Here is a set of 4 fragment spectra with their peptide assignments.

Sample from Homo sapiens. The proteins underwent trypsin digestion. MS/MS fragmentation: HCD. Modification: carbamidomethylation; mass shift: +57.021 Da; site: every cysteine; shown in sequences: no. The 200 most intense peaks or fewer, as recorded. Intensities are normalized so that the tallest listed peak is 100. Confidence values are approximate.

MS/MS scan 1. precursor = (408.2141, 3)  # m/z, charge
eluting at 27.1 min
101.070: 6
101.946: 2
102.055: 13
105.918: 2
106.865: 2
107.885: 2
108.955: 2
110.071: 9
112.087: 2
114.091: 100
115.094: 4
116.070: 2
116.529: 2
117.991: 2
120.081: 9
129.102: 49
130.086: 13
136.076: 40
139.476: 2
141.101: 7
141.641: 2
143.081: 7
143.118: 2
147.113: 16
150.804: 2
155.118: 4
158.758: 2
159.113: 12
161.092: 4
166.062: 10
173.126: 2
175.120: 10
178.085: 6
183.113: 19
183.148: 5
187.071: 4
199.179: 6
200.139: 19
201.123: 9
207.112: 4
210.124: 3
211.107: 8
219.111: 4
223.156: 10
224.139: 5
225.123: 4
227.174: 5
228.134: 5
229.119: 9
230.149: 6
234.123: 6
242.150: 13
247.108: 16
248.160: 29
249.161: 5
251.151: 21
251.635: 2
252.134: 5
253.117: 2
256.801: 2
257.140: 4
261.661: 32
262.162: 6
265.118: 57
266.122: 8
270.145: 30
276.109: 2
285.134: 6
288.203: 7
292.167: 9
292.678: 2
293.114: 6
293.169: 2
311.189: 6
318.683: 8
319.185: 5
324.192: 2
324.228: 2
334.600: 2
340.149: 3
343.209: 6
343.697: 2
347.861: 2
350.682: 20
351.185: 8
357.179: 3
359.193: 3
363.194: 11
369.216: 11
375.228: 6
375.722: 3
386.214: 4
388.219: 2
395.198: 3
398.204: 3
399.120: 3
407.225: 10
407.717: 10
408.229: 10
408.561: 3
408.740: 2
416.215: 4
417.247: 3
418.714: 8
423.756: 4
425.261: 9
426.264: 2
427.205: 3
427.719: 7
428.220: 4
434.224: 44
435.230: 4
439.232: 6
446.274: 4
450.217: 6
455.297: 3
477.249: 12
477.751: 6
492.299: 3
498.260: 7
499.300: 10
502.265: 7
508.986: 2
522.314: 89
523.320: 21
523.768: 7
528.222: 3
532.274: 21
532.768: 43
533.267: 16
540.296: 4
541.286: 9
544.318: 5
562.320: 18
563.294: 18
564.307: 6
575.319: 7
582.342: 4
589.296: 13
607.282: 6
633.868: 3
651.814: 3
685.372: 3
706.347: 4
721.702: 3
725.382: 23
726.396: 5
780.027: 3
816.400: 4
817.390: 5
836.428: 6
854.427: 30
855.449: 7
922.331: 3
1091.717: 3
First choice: (ac)-VQVEYKGETK [99%]
Annotation: 101.070 -> imm. Q | 102.055 -> imm. E | 114.091 -> a1 | 115.094 -> a1+i | 116.070 -> y2-NH3²⁺ | 129.102 -> y1-H2O | 130.086 -> y1-NH3 | 136.076 -> imm. Y | 147.113 -> y1 | 187.071 -> int(GE) | 200.139 -> int(QV-CO) | 201.123 -> int(VE-CO) | 211.107 -> int(VE-H2O) | 228.134 -> int(QV) | 229.119 -> int(VE) | 230.149 -> y2-H2O | 242.150 -> a2 | 248.160 -> y2 | 249.161 -> y2+i | 252.134 -> b2-H2O | 253.117 -> b2-NH3 | 265.118 -> int(EY-CO) | 266.122 -> int(EY-CO)+i | 270.145 -> b2 | 292.167 -> int(YK) | 293.114 -> int(EY) | 293.169 -> int(YK)+i | 357.179 -> int(QVE) | 359.193 -> y3-H2O | 363.194 -> y6²⁺ | 369.216 -> b3 | 416.215 -> y4-H2O | 418.714 -> y7-H2O²⁺ | 427.719 -> y7²⁺ | 428.220 -> y7²⁺+i | 434.224 -> y4 | 435.230 -> y4+i | 477.249 -> y8²⁺ | 477.751 -> y8²⁺+i | 498.260 -> b4 | 532.274 -> y9-H2O²⁺ | 532.768 -> y9-NH3²⁺ | 533.267 -> y9-NH3²⁺+i | 562.320 -> y5 | 725.382 -> y6 | 854.427 -> y7

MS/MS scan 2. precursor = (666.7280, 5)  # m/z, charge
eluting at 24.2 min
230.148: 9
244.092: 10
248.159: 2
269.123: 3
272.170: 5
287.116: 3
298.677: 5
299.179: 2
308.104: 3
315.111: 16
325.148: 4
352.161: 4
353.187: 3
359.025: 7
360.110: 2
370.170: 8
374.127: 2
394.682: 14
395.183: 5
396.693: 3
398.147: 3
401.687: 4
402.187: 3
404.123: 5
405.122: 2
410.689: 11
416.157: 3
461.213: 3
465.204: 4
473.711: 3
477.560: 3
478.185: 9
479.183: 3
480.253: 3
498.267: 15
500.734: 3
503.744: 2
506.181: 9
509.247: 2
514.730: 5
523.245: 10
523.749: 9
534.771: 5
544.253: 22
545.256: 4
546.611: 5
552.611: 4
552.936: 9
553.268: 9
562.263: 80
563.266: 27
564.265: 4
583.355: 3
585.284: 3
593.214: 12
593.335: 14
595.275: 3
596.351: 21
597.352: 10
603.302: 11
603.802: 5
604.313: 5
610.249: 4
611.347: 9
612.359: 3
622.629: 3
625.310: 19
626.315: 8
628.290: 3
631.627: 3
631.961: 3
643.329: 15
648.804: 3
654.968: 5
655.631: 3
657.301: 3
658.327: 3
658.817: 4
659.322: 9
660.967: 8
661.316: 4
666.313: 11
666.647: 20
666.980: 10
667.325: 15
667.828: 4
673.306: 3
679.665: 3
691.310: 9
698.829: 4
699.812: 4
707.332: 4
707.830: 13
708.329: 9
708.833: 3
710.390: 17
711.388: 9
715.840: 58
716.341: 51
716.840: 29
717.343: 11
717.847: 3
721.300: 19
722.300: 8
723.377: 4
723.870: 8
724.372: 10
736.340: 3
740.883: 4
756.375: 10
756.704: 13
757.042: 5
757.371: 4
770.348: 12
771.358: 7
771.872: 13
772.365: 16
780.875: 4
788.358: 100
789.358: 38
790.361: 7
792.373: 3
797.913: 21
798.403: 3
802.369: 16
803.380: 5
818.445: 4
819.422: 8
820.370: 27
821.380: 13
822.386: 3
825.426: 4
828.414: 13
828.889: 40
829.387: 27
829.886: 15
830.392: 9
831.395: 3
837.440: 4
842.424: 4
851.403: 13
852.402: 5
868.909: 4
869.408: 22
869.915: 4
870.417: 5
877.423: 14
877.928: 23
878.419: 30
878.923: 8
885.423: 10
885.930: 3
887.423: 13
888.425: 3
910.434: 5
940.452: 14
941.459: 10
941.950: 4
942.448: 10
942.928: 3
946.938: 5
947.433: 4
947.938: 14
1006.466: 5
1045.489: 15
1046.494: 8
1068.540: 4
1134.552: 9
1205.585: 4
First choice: EPCHSKVPQPGNTKIPEPGCTKVPEPGCTK [90%]
Annotation: 230.148 -> y2-H2O | 248.159 -> y2 | 269.123 -> int(PGN) | 315.111 -> int(PGC) | 370.170 -> b6²⁺ | 394.682 -> y7²⁺ | 395.183 -> y7²⁺+i | 410.689 -> b7-H2O²⁺ | 416.157 -> int(PGCT) | 465.204 -> y4 | 477.560 -> y13³⁺ | 498.267 -> int(PGNTK) | 506.181 -> b4-H2O | 523.245 -> b9-H2O²⁺ | 523.749 -> b9-H2O²⁺+i | 544.253 -> y5-H2O | 545.256 -> y5-H2O+i | 552.936 -> y15³⁺ | 553.268 -> y15³⁺+i | 562.263 -> y5 | 563.266 -> y5+i | 564.265 -> y5+2i | 593.214 -> b5-H2O | 611.347 -> int(PGNTKI) | 657.301 -> b12-H2O²⁺ | 673.306 -> y6-H2O | 691.310 -> y6 | 707.332 -> y13-NH3²⁺ | 707.830 -> b13-H2O²⁺ | 708.329 -> b13-H2O²⁺+i | 708.833 -> b13-H2O²⁺+2i | 715.840 -> y13²⁺ | 716.341 -> y13²⁺+i | 716.840 -> y13²⁺+2i | 717.343 -> y13²⁺+3i | 721.300 -> b6-H2O | 722.300 -> b6-H2O+i | 756.375 -> y21³⁺ | 756.704 -> y21³⁺+i | 757.042 -> y21³⁺+2i | 757.371 -> y21³⁺+3i | 770.348 -> y7-H2O | 771.358 -> y7-H2O+i | 771.872 -> b14-H2O²⁺ | 772.365 -> b21³⁺ | 780.875 -> b14²⁺ | 788.358 -> y7 | 789.358 -> y7+i | 790.361 -> y7+2i | 820.370 -> b7-H2O | 821.380 -> b7-H2O+i | 822.386 -> b7-H2O+2i | 828.414 -> b15-H2O²⁺ | 828.889 -> y15²⁺ | 829.387 -> y15²⁺+i | 829.886 -> y15²⁺+2i | 830.392 -> y15²⁺+3i | 869.408 -> y8-H2O | 870.417 -> y8-H2O+i | 877.423 -> b16-NH3²⁺ | 877.928 -> b16-NH3²⁺+i | 885.423 -> y16²⁺ | 885.930 -> y16²⁺+i | 887.423 -> y8 | 888.425 -> y8+i | 940.452 -> y17-H2O²⁺ | 1045.489 -> b9-H2O | 1046.494 -> b9-H2O+i

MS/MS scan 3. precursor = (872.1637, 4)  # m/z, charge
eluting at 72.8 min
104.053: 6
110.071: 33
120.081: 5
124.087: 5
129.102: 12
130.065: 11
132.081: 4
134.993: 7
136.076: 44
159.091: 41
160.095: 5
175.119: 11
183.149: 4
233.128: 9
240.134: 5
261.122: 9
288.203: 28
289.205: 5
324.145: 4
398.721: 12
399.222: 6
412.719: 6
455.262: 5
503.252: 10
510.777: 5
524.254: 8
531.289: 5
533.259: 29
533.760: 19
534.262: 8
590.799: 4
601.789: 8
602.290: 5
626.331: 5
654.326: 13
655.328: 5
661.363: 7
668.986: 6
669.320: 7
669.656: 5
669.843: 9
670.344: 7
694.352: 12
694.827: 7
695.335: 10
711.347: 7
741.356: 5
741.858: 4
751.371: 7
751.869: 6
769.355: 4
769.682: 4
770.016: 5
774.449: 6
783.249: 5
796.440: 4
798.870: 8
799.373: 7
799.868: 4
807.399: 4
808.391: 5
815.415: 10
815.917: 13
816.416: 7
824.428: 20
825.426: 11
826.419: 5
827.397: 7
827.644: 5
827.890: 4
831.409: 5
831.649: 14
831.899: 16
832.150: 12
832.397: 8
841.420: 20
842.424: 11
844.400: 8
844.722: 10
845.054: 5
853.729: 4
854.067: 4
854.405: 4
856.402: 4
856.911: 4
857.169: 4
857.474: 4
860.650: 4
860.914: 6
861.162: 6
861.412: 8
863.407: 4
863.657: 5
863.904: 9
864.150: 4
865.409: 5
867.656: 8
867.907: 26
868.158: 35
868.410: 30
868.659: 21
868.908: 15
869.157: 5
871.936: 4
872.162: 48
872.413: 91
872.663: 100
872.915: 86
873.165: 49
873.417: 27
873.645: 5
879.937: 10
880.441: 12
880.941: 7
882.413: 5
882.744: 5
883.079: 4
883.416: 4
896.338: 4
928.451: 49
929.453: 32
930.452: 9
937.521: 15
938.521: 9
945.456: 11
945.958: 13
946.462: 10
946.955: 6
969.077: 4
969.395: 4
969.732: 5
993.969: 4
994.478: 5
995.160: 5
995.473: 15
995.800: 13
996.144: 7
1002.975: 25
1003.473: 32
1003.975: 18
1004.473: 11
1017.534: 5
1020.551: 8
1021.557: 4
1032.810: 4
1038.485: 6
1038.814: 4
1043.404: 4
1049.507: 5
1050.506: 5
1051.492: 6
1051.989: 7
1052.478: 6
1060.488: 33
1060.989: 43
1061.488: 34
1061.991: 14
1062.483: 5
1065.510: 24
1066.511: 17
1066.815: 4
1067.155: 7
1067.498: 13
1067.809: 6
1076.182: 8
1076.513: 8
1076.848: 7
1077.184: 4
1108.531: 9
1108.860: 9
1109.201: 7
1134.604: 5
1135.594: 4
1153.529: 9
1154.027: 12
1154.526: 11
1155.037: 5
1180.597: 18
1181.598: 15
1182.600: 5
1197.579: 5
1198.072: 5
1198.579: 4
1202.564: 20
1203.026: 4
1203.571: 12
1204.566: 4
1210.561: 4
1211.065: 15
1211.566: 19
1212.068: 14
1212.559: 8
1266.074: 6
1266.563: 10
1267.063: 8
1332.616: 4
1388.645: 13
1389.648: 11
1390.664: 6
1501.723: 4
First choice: (ac)-YPIEHGIITNWDDMEKIWHHSFYNELR [99%]
Annotation: 104.053 -> imm. M | 110.071 -> imm. H | 120.081 -> imm. F | 136.076 -> imm. Y | 159.091 -> imm. W | 160.095 -> imm. W+i | 175.119 -> y1 | 288.203 -> y2 | 289.205 -> y2+i | 324.145 -> int(WH) | 524.254 -> y8-H2O²⁺ | 531.289 -> y4 | 533.259 -> y8²⁺ | 533.760 -> y8²⁺+i | 534.262 -> y8²⁺+2i | 590.799 -> b10²⁺ | 601.789 -> y9²⁺ | 602.290 -> y9²⁺+i | 668.986 -> y15³⁺ | 669.320 -> y15³⁺+i | 669.656 -> y15³⁺+2i | 694.352 -> y5 | 694.827 -> y10²⁺ | 695.335 -> y10²⁺+i | 741.356 -> b12²⁺ | 741.858 -> b12²⁺+i | 751.371 -> y11²⁺ | 751.869 -> y11²⁺+i | 769.355 -> y17³⁺ | 798.870 -> b13²⁺ | 799.373 -> b13²⁺+i | 799.868 -> b13²⁺+2i | 815.415 -> y12²⁺ | 815.917 -> y12²⁺+i | 816.416 -> y12²⁺+2i | 841.420 -> y6 | 842.424 -> y6+i | 867.656 -> precursor-H2O⁴⁺ | 867.907 -> precursor-NH3⁴⁺ | 868.158 -> precursor-NH3⁴⁺+i | 868.410 -> precursor-NH3⁴⁺+2i | 868.659 -> precursor-NH3⁴⁺+3i | 872.162 -> precursor⁴⁺ | 872.413 -> precursor⁴⁺+i | 872.663 -> precursor⁴⁺+2i | 872.915 -> precursor⁴⁺+3i | 879.937 -> y13²⁺ | 880.441 -> y13²⁺+i | 880.941 -> y13²⁺+2i | 882.413 -> b21³⁺ | 882.744 -> b21³⁺+i | 883.079 -> b21³⁺+2i | 883.416 -> b21³⁺+3i | 928.451 -> y7 | 929.453 -> y7+i | 930.452 -> y7+2i | 945.456 -> y14²⁺ | 945.958 -> y14²⁺+i | 946.462 -> y14²⁺+2i | 946.955 -> y14²⁺+3i | 993.969 -> y15-H2O²⁺ | 994.478 -> y15-H2O²⁺+i | 1002.975 -> y15²⁺ | 1003.473 -> y15²⁺+i | 1003.975 -> y15²⁺+2i | 1004.473 -> y15²⁺+3i | 1049.507 -> b17²⁺ | 1060.488 -> y16²⁺ | 1060.989 -> y16²⁺+i | 1061.488 -> y16²⁺+2i | 1061.991 -> y16²⁺+3i | 1065.510 -> y8 | 1066.511 -> y8+i | 1066.815 -> b25³⁺ | 1067.155 -> b25³⁺+i | 1067.498 -> b25³⁺+2i | 1153.529 -> y17²⁺ | 1154.027 -> y17²⁺+i | 1154.526 -> y17²⁺+2i | 1155.037 -> y17²⁺+3i | 1180.597 -> b10 | 1181.598 -> b10+i | 1182.600 -> b10+2i | 1202.564 -> y9 | 1203.571 -> y9+i | 1204.566 -> y9+2i | 1211.065 -> b19²⁺ | 1211.566 -> b19²⁺+i | 1212.068 -> b19²⁺+2i | 1212.559 -> b19²⁺+3i | 1388.645 -> y10 | 1389.648 -> y10+i | 1501.723 -> y11

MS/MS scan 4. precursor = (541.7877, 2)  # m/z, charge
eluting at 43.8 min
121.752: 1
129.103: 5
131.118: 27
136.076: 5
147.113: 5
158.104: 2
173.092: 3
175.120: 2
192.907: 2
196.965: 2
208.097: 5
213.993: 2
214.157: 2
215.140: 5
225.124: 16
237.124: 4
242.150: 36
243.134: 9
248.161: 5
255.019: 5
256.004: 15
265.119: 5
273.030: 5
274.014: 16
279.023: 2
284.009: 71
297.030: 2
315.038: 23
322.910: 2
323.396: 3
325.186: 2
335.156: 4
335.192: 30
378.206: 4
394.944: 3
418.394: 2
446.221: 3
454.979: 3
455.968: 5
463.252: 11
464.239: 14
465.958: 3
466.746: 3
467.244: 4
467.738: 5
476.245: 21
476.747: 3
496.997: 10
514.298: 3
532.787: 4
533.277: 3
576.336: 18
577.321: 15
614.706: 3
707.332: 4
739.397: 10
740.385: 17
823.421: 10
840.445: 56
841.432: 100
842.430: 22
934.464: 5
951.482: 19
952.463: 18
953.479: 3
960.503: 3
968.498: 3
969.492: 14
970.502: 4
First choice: IQTYLQ(deam)STK [99%]
Annotation: 129.103 -> y1-H2O | 136.076 -> imm. Y | 147.113 -> y1 | 214.157 -> a2 | 215.140 -> int(LQ(deam)-CO) | 225.124 -> b2-NH3 | 237.124 -> int(TY-CO) | 242.150 -> b2 | 243.134 -> int(LQ(deam)) | 248.161 -> y2 | 265.119 -> int(TY) | 325.186 -> b3-H2O | 335.192 -> y3 | 378.206 -> int(TYL) | 446.221 -> y4-H2O | 464.239 -> y4 | 476.245 -> y8-H2O²⁺ | 476.747 -> y8-H2O²⁺+i | 532.787 -> precursor-H2O²⁺ | 533.277 -> precursor-NH3²⁺ | 577.321 -> y5 | 740.385 -> y6 | 823.421 -> y7-H2O | 841.432 -> y7 | 842.430 -> y7+i | 951.482 -> y8-H2O | 952.463 -> y8-NH3 | 969.492 -> y8 | 970.502 -> y8+i